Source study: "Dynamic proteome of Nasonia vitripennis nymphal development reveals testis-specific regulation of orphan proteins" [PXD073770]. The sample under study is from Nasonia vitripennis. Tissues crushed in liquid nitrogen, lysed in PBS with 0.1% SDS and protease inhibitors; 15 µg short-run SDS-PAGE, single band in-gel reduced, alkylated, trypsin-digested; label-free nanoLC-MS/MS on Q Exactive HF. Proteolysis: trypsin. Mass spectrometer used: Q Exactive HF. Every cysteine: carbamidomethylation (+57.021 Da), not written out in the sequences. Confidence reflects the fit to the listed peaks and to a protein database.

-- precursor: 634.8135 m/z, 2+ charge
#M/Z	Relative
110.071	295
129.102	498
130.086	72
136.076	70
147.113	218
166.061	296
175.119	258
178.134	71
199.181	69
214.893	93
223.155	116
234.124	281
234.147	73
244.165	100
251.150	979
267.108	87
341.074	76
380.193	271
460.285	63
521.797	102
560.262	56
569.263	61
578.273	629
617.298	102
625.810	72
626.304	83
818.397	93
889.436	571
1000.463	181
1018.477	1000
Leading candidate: LHEAENDATIR
Estimated confidence: 0.99
Stretches of unproven order: E5-D7, A8-I10
Fragment ions: 110.071 is Imm-H | 175.119 is y1 | 223.155 is a2 | 251.150 is b2 | 267.108 is int(HE) | 380.193 is b3 | 460.285 is y4 | 569.263 is y10-H2O++ | 578.273 is y10++ | 625.810 is precursor-H2O++ | 626.304 is precursor-NH3++ | 818.397 is y7 | 889.436 is y8 | 1000.463 is y9-H2O | 1018.477 is y9